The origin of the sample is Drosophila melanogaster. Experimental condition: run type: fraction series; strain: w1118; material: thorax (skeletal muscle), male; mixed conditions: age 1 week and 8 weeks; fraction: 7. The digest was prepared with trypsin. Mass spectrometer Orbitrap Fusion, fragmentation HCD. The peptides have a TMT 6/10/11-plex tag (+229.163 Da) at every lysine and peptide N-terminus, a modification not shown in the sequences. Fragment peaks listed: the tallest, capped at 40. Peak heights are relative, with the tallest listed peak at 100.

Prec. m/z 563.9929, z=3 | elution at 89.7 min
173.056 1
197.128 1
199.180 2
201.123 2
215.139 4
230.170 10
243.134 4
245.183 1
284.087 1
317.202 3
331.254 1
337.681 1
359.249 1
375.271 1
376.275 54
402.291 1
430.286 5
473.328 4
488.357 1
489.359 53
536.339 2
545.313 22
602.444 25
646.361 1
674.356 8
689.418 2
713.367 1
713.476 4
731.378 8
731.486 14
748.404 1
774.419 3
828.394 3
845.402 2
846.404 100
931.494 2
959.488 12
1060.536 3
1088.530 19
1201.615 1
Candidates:
1. SLDEGDIELLK (confidence 0.99)
Mods: only the fixed ones
Matched intensity: 94%
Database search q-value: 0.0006
From protein: 26S proteasome regulatory subunit 7 (Rpt1, Q7KMQ0)
Location: 24-34
Neutral mass: 1688.957 Da
Fragment matches:
- y1, 376.275
- y2, 489.359
- y2^2, 245.183
- y3, 602.444
- y4, 731.486
- b1, 317.202
- b2, 430.286
- b3, 545.313
- b4, 674.356
- b5, 731.378
- b6, 846.404
- b7, 959.488
- b8, 1088.530
- b9, 1201.615
- y1-NH3, 359.249
- y4-H2O, 713.476
- b5-H2O, 713.367
- b6-H2O, 828.394
- a2, 402.291
- a4, 646.361
- a7, 931.494
- a8, 1060.536
- internal GD, 173.056
- internal IE-CO, 215.139
- internal IE, 243.134
- intact tag, 230.170